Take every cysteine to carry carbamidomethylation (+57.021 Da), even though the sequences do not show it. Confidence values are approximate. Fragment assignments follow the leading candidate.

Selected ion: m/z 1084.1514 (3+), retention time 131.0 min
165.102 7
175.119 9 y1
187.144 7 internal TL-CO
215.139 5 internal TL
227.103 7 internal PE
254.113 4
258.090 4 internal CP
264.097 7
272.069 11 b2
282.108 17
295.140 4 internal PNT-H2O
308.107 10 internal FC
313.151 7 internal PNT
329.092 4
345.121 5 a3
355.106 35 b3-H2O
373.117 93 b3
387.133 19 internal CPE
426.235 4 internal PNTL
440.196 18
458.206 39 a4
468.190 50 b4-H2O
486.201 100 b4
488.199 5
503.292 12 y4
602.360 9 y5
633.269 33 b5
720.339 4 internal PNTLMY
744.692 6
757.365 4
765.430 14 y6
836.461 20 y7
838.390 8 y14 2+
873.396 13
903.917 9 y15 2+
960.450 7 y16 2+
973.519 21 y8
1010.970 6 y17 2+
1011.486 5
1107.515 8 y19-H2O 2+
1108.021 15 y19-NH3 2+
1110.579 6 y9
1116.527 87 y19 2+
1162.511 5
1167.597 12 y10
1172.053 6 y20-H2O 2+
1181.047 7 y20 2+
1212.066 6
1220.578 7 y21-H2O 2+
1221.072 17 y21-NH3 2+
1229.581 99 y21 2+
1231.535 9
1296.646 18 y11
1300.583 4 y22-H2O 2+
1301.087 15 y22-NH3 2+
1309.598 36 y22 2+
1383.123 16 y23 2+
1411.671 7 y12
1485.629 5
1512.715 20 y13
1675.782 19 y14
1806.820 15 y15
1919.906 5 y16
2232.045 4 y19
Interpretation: [-17.0265]-QCTLFCPEPNTLMYTDEGHHAYVNTLR 0.99
PTMs: cyclisation to pyroglutamate on the N-terminus; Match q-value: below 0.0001; Source protein: Ferredoxin oxidoreductase 1 subunit ForD (forD1, O67251); Residues: 19-45

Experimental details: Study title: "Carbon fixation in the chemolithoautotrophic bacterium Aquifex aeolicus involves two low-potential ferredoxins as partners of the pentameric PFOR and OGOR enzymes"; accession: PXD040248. The sample was taken from Aquifex aeolicus. Conditions of this sample: strain: VF5; material: cells; medium: SME mineral medium with thiosulfate under H2/CO2; time: late exponential phase; extract: total protein extract (5% SDS), S-Trap digestion. Digestion was done with trypsin. The instrument was Q Exactive, and the fragmentation method was HCD.